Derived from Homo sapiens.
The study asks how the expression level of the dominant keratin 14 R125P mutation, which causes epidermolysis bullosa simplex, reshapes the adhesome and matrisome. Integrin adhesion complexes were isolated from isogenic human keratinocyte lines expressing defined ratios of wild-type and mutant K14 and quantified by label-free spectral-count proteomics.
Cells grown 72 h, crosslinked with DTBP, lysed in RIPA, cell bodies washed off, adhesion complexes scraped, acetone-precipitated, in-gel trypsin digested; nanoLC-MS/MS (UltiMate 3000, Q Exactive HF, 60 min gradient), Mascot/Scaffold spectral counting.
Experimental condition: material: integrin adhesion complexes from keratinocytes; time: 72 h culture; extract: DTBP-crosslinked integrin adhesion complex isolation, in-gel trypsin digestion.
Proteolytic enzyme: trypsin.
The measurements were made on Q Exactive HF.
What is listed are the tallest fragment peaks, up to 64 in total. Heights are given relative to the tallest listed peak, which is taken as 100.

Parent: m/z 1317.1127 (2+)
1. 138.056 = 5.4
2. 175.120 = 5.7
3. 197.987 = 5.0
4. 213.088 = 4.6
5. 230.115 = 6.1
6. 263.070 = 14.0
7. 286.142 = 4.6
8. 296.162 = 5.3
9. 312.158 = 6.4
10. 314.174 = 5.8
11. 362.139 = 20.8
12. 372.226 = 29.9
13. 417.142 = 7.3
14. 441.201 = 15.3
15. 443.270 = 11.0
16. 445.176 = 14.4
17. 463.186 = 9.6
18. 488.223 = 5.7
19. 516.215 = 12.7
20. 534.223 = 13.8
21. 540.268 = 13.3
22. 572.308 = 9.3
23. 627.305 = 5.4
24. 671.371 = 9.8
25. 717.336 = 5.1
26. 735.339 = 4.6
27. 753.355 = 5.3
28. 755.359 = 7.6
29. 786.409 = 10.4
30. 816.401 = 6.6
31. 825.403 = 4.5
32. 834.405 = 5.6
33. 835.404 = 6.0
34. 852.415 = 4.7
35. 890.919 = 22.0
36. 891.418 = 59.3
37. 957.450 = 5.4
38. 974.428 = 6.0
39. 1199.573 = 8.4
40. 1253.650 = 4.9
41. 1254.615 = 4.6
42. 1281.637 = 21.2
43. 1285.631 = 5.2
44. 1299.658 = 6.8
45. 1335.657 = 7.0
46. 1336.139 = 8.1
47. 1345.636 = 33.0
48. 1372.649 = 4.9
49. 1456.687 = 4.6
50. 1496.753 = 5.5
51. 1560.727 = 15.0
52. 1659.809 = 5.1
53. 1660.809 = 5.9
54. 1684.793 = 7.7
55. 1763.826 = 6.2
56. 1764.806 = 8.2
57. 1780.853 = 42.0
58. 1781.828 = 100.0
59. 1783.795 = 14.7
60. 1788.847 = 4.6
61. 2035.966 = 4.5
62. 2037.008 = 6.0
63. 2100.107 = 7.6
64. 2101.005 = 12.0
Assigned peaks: 263.07 -> b2, 312.16 -> int. PDV, 314.17 -> int. VDV, 362.14 -> b3, 372.23 -> y4, 441.20 -> int. PDVE, 445.18 -> b4-H2O, 463.19 -> b4, 516.22 -> b5-H2O, 534.22 -> b5, 540.27 -> int. PDVEV, 572.31 -> y6, 627.31 -> int. PDVEVS, 671.37 -> y7, 786.41 -> y8, 974.43 -> b9, 1281.64 -> y13-CH4SO, 1345.64 -> y13, 1456.69 -> y14-NH3, 1560.73 -> y15, 1659.81 -> y16, 1660.81 -> y16 isotope, 1788.85 -> y17
Candidate peptides:
* M(ox)DVTAPDVEVSQPSM(ox)EVDVEAPGAK (confidence 0.90)
Mods: oxidation on M1 and oxidation on M15; Precursor mass error: +8.5 ppm; Bond coverage: 12 of 24; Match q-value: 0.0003; Protein's organism: Homo sapiens; Order taken from the database: M1-D2, P6-V8, S11-Q12, P13-V17, E20-A21, P22-K25